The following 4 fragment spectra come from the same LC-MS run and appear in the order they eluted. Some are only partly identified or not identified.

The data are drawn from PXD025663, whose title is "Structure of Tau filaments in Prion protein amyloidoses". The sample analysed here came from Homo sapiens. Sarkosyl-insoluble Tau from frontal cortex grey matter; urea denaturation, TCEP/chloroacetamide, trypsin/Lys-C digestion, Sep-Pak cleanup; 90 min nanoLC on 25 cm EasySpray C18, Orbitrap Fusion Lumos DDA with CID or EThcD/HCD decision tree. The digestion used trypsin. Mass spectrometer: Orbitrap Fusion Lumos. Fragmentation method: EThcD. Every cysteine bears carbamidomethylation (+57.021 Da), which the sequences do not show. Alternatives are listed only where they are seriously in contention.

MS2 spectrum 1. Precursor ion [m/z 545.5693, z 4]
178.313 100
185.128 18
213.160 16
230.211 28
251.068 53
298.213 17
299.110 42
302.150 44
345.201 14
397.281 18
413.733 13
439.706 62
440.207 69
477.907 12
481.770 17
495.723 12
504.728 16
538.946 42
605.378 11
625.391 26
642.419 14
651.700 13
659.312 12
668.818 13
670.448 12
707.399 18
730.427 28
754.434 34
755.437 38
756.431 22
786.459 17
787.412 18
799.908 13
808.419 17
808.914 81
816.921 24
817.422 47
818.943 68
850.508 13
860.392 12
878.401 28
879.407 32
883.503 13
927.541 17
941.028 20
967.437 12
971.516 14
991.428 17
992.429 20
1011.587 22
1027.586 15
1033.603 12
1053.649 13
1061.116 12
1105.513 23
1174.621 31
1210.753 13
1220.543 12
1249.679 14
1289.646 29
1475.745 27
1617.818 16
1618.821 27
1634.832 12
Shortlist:
  LIGNMALLPIRSQFKGPAPR (prob. 90%)
Modified residues: none | Precursor error: +1.0 ppm | Bond coverage: 10 of 19 | Organism: Homo sapiens
Annotated peaks:
178.313 100 n/a
185.128 18 n/a
213.160 16 n/a
230.211 28 n/a
251.068 53 n/a
298.213 17 n/a
299.110 42 n/a
302.150 44 n/a
345.201 14 n/a
397.281 18 n/a
413.733 13 n/a
439.706 62 n/a
440.207 69 n/a
477.907 12 n/a
481.770 17 n/a
495.723 12 n/a
504.728 16 n/a
538.946 42 n/a
605.378 11 c11++
625.391 26 n/a
642.419 14 n/a
651.700 13 y18+++
659.312 12 n/a
668.818 13 n/a
670.448 12 n/a
707.399 18 n/a
730.427 28 c7
754.434 34 n/a
755.437 38 n/a
756.431 22 z7
786.459 17 c14++
787.412 18 n/a
799.908 13 n/a
808.419 17 n/a
808.914 81 n/a
816.921 24 n/a
817.422 47 n/a
818.943 68 n/a
850.508 13 c15++
860.392 12 n/a
878.401 28 n/a
879.407 32 n/a
883.503 13 z16++
927.541 17 c17++
941.028 20 n/a
967.437 12 n/a
971.516 14 z9
991.428 17 n/a
992.429 20 n/a
1011.587 22 c19++
1027.586 15 n/a
1033.603 12 n/a
1053.649 13 c10
1061.116 12 n/a
1105.513 23 n/a
1174.621 31 n/a
1210.753 13 n/a
1220.543 12 n/a
1249.679 14 n/a
1289.646 29 n/a
1475.745 27 n/a
1617.818 16 n/a
1618.821 27 n/a
1634.832 12 n/a

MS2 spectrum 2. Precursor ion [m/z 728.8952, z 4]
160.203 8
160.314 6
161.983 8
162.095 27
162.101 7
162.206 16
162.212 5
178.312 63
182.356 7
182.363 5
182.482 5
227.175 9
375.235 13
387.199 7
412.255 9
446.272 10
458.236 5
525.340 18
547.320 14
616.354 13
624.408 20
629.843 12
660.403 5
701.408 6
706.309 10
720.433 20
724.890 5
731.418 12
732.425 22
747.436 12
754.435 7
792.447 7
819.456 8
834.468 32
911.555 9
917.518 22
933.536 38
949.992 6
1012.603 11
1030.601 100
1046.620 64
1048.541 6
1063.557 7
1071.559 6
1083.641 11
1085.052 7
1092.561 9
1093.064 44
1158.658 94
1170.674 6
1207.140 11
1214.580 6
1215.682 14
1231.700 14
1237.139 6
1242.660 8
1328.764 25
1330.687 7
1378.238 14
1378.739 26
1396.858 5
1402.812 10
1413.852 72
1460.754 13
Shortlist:
  TIIPLISQCTPKVDFPQDQLTALTGR (prob. 60%)
Annotated peaks:
160.203 8 n/a
160.314 6 n/a
161.983 8 n/a
162.095 27 n/a
162.101 7 n/a
162.206 16 n/a
162.212 5 n/a
178.312 63 n/a
182.356 7 n/a
182.363 5 n/a
182.482 5 n/a
227.175 9 n/a
375.235 13 n/a
387.199 7 n/a
412.255 9 n/a
446.272 10 y4
458.236 5 n/a
525.340 18 n/a
547.320 14 n/a
616.354 13 n/a
624.408 20 n/a
629.843 12 n/a
660.403 5 n/a
701.408 6 n/a
706.309 10 n/a
720.433 20 n/a
724.890 5 n/a
731.418 12 n/a
732.425 22 n/a
747.436 12 n/a
754.435 7 n/a
792.447 7 c14++
819.456 8 n/a
834.468 32 n/a
911.555 9 n/a
917.518 22 n/a
933.536 38 n/a
949.992 6 n/a
1012.603 11 n/a
1030.601 100 n/a
1046.620 64 n/a
1048.541 6 n/a
1063.557 7 n/a
1071.559 6 n/a
1083.641 11 n/a
1085.052 7 n/a
1092.561 9 n/a
1093.064 44 n/a
1158.658 94 n/a
1170.674 6 n/a
1207.140 11 c21++
1214.580 6 n/a
1215.682 14 n/a
1231.700 14 n/a
1237.139 6 n/a
1242.660 8 c22++
1328.764 25 n/a
1330.687 7 z12
1378.238 14 c25++
1378.739 26 c25++ 13C
1396.858 5 n/a
1402.812 10 n/a
1413.852 72 n/a
1460.754 13 n/a
Probably co-isolated: LIGQIVSSITASLR (2+), giving b2 227.18, y3 375.24, b4 412.26, b5 525.34, y5 547.32, b6 624.41, y6 660.40, y7 747.44, y8 834.47, b9 911.56, y9 933.54, b10 1012.60, y10 1046.62, b11 1083.64, b12 1170.67, y12 1231.70

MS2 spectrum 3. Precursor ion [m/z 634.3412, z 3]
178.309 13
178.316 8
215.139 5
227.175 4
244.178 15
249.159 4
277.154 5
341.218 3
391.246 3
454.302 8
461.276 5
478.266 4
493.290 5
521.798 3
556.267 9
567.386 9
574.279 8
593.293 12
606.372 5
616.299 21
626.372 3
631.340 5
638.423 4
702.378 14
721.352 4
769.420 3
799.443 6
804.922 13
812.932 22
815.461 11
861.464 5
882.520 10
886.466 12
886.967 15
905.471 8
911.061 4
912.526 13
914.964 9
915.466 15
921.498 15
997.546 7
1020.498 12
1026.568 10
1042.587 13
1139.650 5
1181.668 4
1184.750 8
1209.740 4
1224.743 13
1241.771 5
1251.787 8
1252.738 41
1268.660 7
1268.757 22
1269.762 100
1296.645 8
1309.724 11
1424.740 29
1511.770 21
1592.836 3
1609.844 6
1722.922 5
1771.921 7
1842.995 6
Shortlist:
  YISPDQLADLYKSFIK (prob. 99%)
Modified residues: none | Precursor error: +1.9 ppm | Bond coverage: 13 of 15 | Organism: Homo sapiens
Annotated peaks:
178.309 13 n/a
178.316 8 n/a
215.139 5 n/a
227.175 4 n/a
244.178 15 z2
249.159 4 a2
277.154 5 b2
341.218 3 n/a
391.246 3 z3
454.302 8 n/a
461.276 5 n/a
478.266 4 c4
493.290 5 n/a
521.798 3 n/a
556.267 9 n/a
567.386 9 n/a
574.279 8 n/a
593.293 12 c5
606.372 5 z5
616.299 21 n/a
626.372 3 n/a
631.340 5 n/a
638.423 4 n/a
702.378 14 n/a
721.352 4 c6
769.420 3 y13++
799.443 6 n/a
804.922 13 z14++
812.932 22 y14++
815.461 11 n/a
861.464 5 z15++
882.520 10 z7
886.466 12 c15++
886.967 15 c15++ 13C
905.471 8 c8
911.061 4 n/a
912.526 13 n/a
914.964 9 n/a
915.466 15 n/a
921.498 15 n/a
997.546 7 z8
1020.498 12 c9
1026.568 10 n/a
1042.587 13 n/a
1139.650 5 n/a
1181.668 4 z10
1184.750 8 n/a
1209.740 4 n/a
1224.743 13 n/a
1241.771 5 n/a
1251.787 8 n/a
1252.738 41 n/a
1268.660 7 n/a
1268.757 22 n/a
1269.762 100 n/a
1296.645 8 c11
1309.724 11 z11
1424.740 29 c12
1511.770 21 c13
1592.836 3 n/a
1609.844 6 z14+H
1722.922 5 z15+H
1771.921 7 c15
1842.995 6 n/a

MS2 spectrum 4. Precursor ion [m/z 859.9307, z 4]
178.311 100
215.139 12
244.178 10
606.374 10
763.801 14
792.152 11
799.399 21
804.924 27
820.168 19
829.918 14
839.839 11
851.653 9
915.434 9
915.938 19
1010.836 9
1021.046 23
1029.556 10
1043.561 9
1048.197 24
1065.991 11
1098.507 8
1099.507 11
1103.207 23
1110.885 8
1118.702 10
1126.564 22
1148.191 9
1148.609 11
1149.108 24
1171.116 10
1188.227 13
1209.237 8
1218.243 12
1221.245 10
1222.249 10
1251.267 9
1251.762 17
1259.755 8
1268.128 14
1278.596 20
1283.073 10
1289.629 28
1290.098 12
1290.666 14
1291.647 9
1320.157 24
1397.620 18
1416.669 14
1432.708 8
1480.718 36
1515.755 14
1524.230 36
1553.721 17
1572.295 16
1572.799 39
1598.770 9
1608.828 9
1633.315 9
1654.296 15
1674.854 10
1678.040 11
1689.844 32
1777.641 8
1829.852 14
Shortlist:
  YDLDFKSPDDPSRYISPDQLADLYKSFIK (prob. 90%)
Modified residues: none | Precursor error: +1.8 ppm | Bond coverage: 12 of 28 | Organism: Homo sapiens
Annotated peaks:
178.311 100 n/a
215.139 12 n/a
244.178 10 z2
606.374 10 z5
763.801 14 n/a
792.152 11 n/a
799.399 21 c6
804.924 27 z14++
820.168 19 n/a
829.918 14 n/a
839.839 11 n/a
851.653 9 n/a
915.434 9 c15++
915.938 19 c15++ 13C
1010.836 9 n/a
1021.046 23 z17++
1029.556 10 n/a
1043.561 9 n/a
1048.197 24 z27+++
1065.991 11 n/a
1098.507 8 c9
1099.507 11 c9 13C
1103.207 23 c28+++
1110.885 8 n/a
1118.702 10 n/a
1126.564 22 n/a
1148.191 9 n/a
1148.609 11 n/a
1149.108 24 n/a
1171.116 10 n/a
1188.227 13 n/a
1209.237 8 n/a
1218.243 12 n/a
1221.245 10 n/a
1222.249 10 n/a
1251.267 9 n/a
1251.762 17 n/a
1259.755 8 n/a
1268.128 14 n/a
1278.596 20 c22++
1283.073 10 n/a
1289.629 28 n/a
1290.098 12 n/a
1290.666 14 n/a
1291.647 9 n/a
1320.157 24 z23++
1397.620 18 c12
1416.669 14 c24++
1432.708 8 n/a
1480.718 36 c25++
1515.755 14 n/a
1524.230 36 c26++
1553.721 17 c13
1572.295 16 n/a
1572.799 39 n/a
1598.770 9 n/a
1608.828 9 z14
1633.315 9 n/a
1654.296 15 c28++
1674.854 10 n/a
1678.040 11 n/a
1689.844 32 n/a
1777.641 8 n/a
1829.852 14 c15